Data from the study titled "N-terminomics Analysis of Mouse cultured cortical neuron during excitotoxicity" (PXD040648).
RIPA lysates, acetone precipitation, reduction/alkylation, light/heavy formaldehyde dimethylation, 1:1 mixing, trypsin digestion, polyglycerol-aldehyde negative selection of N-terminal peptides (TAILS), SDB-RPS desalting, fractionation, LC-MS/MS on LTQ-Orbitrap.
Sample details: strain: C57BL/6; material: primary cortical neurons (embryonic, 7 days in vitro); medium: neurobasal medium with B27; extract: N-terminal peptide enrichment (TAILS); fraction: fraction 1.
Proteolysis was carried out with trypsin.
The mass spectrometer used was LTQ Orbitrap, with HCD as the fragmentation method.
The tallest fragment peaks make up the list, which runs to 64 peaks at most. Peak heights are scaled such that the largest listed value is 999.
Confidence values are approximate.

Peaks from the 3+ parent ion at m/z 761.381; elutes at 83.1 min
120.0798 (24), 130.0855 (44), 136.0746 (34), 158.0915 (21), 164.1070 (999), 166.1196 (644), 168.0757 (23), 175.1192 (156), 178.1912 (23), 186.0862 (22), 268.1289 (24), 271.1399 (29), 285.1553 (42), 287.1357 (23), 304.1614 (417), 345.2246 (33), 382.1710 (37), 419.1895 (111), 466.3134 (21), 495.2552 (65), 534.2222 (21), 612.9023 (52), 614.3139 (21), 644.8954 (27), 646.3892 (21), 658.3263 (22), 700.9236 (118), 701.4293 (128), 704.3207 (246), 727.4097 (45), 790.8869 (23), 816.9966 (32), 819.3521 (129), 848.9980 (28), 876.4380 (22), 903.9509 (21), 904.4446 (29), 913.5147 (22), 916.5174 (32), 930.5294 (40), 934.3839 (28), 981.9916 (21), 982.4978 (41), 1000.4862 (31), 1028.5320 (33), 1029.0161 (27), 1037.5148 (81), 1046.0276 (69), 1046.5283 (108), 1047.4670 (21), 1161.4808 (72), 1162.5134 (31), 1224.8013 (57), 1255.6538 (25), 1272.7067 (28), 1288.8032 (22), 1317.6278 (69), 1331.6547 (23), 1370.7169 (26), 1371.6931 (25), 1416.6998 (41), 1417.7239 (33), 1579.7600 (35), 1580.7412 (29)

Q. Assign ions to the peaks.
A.
y1: 175.1192
y2: 304.1614
y3: 419.1895
y4: 534.2222
y6: 704.3207
y7: 819.3521
y8: 934.3839
y9: 1047.4670
y11: 1317.6278
y12: 1416.6998
y13: 1579.7600
y15++: 903.9509
y17++: 981.9916
y18++: 1046.0276
y1-NH3: 158.0915
y2-NH3: 287.1357
y18-NH3++: 1037.5148
a1: 164.1070
int(QG): 186.0862
int(GVN): 271.1399
int(QGV): 285.1553
imm Y: 136.0746
y15++ iso1: 904.4446
y17++ iso1: 982.4978
y18++ iso1: 1046.5283

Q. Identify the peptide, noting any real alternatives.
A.
1) [Dimethyl]-YQGVNLYVK[Dimethyl]NLDDGIDDER (strong)

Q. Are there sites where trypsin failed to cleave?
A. No.